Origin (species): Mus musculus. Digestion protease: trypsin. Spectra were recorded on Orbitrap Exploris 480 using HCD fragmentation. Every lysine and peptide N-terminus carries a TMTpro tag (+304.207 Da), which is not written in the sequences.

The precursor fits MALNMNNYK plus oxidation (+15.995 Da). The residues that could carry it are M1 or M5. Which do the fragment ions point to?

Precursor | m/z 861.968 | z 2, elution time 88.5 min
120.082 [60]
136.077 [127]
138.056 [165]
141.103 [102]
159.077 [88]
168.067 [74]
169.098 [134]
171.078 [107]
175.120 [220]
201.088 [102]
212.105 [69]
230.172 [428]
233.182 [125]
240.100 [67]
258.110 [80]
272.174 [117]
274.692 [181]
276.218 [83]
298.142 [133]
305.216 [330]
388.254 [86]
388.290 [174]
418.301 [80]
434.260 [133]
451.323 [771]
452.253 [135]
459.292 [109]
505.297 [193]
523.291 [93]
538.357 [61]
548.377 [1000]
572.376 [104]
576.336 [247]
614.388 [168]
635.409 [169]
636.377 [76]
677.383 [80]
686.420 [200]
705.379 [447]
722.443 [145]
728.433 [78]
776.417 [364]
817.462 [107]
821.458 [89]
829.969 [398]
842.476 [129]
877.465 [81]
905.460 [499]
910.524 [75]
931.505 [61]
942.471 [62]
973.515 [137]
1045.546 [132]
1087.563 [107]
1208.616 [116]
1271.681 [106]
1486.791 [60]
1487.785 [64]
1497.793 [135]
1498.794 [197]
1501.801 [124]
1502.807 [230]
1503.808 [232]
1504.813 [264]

Site: M1. Peptide: M[Oxidation]ALNMNNYK. Modification at M1 explains b1 at 452.253, y5 at 973.515 and y6 at 1087.563; modification at M5 does not.

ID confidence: 0.99
Ions assigned: 136.077 -> imm Y | 305.216 -> whole tag | 451.323 -> y1 | 452.253 -> b1 | 459.292 -> b2-CH4SO | 523.291 -> b2 | 572.376 -> b3-CH4SO | 614.388 -> y2 | 636.377 -> b3 | 686.420 -> b4-CH4SO | 728.433 -> y3 | 817.462 -> b5-CH4SO | 829.969 -> prec-CH4SO^2+ | 842.476 -> y4 | 931.505 -> b6-CH4SO | 973.515 -> y5 | 1045.546 -> b7-CH4SO | 1087.563 -> y6 | 1208.616 -> b8-CH4SO | 1271.681 -> y8